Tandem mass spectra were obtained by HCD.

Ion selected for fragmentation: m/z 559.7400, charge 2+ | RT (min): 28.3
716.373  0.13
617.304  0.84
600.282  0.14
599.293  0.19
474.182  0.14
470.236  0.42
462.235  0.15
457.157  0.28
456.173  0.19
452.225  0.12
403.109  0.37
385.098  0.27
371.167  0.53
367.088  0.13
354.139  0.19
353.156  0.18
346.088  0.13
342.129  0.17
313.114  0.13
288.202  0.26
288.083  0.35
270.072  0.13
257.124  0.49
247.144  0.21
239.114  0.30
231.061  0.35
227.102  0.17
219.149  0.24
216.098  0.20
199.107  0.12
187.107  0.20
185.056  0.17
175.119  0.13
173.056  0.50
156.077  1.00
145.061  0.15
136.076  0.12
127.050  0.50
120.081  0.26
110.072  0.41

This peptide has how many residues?
Peptide length = 10 residues.

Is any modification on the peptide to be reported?
No, nothing to report.

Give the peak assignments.
| m/z | ion |
|---|---|
| 156.08 | y1 |
| 257.12 | y2 |
| 371.17 | y3 |
| 470.24 | y4 |
| 617.30 | y5 |
| 716.37 | y6 |
| 173.06 | b2 |
| 288.08 | b3 |
| 403.11 | b4 |
| 239.11 | y2-H2O |
| 353.16 | y3-H2O |
| 354.14 | y3-NH3 |
| 452.23 | y4-H2O |
| 599.29 | y5-H2O |
| 600.28 | y5-NH3 |
| 270.07 | b3-H2O |
| 385.10 | b4-H2O |
| 145.06 | a2 |
| 216.10 | int. NT |
| 219.15 | int. VF-CO |
| 231.06 | int. DD |
| 247.14 | int. VF |
| 346.09 | int. DDD |
| 462.24 | int. FVNT |
| 110.07 | H immonium |
| 120.08 | F immonium |

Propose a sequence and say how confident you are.
GDDDVFVNTH
How sure: firm
Other candidates: n/a

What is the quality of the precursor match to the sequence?
The m/z should be 559.7411 in theory, so the error is -1.9 ppm.

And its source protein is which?
N-acetyllactosaminide beta-1,3-N-acetylglucosaminyltransferase 2 (B3GNT2, Q9NY97), residues 244 to 253.

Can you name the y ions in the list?
y1, y2, y3, y4, y5 and y6.

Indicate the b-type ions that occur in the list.
b2, b3 and b4.